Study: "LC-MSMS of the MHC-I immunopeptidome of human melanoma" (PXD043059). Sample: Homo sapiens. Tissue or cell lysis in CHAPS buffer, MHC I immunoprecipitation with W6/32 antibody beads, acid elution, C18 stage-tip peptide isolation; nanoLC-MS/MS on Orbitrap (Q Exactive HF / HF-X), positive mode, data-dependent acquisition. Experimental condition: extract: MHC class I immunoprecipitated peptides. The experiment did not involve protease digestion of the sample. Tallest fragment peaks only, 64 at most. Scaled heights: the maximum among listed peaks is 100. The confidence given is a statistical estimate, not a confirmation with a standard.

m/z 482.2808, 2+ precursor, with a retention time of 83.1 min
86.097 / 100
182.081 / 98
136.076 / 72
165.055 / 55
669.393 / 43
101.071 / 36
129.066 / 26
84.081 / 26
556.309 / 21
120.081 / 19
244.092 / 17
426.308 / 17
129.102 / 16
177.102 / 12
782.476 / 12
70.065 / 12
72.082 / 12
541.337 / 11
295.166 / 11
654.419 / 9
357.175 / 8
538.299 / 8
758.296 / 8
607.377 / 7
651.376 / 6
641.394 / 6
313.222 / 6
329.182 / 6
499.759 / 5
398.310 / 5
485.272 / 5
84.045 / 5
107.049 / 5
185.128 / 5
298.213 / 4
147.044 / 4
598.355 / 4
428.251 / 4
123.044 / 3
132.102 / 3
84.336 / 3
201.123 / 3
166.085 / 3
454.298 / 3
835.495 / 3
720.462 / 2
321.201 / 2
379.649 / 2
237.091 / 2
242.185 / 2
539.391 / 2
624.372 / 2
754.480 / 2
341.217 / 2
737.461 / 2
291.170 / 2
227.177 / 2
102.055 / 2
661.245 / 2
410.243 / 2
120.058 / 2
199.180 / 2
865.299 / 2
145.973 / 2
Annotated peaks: 182.081 y1 +Y | 295.166 y2 +L | 607.377 y5 +KAL | 720.462 y6 +L | 835.495 y7 +D | 129.066 b2 +GA | 244.092 b3 +D | 357.175 b4 +L | 485.272 b5 +K | 556.309 b6 +A | 669.393 b7 +L | 782.476 b8 +L | 538.299 b6-H2O | 651.376 b7-H2O | 101.071 a2 | 329.182 a4 | 641.394 a7 | 754.480 a8 | 185.128 int AL | 199.180 int LL-CO | 227.177 int LL | 242.185 int LK | 298.213 int ALL | 313.222 int LKA | 426.308 int LKAL | 428.251 int ADLK | 84.081 imm. K-NH3 | 86.097 imm. L/I | 136.076 imm. Y
Best match: GADLKALLY
Match confidence: 0.99
PTMs: none
Matched intensity: 71%
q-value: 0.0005
Precursor neutral mass: 962.547 Da